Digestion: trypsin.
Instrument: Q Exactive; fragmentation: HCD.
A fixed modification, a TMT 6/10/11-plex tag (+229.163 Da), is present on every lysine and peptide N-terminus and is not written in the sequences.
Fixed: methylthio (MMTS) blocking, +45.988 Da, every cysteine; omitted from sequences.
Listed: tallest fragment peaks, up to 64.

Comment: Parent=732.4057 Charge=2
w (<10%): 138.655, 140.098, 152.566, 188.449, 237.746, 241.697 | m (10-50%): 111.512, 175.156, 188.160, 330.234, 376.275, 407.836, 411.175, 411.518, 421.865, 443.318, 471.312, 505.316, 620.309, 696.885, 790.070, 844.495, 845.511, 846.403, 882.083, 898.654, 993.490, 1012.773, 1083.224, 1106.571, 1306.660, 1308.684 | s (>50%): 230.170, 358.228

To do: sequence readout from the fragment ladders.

Neutral mass 1462.797 Da (precursor m/z 732.4057, 2+).

Take water plus a proton (19.018) as the start and read the y series from the C-terminus:
y1 376.275: +357.257 = K(+229.16)
y2 505.316: +129.041 = E
y? 844.495: +339.179 = a gap (residues unknown)
y? 993.490: +148.995 = C(+45.99)
y? 1106.571: +113.081 = L/I
From the last y ion to the whole peptide (MH+): 357.23 = Q with the terminal +229.16

The b series goes from the N-terminus, and its starting value is a proton (1.007):
b1 358.228: +357.221 = Q with the terminal +229.16
b2 471.312: +113.084 = L/I
b3 620.309: +148.997 = C(+45.99)
b5 846.403: +226.094 = perhaps E + P (order unknown)
The last b ion falls 599.39 short of MH+ minus water, which corresponds to a gap (residues unknown)

Between the cleavages of b 846.403 and y 505.316, by the precursor mass: 113.09 = L/I

From these steps alone: QLC{226.094}LEK. Each L may be isoleucine.

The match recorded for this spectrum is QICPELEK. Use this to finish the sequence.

226.094 Da is PE, whose residues add up to 226.095.
Total: 1462.793 Da calculated, 1462.797 Da from the precursor.

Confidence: very high, 99%
Ions assigned: 358.228: b_1 | 230.170: tag ion | 330.234: a_1 | 620.309: b_3 | 376.275: y_1 | 844.495: y_5 | 993.490: y_6 | 471.312: b_2 | 1106.571: y_7 | 505.316: y_2 | 846.403: b_5 | 443.318: a_2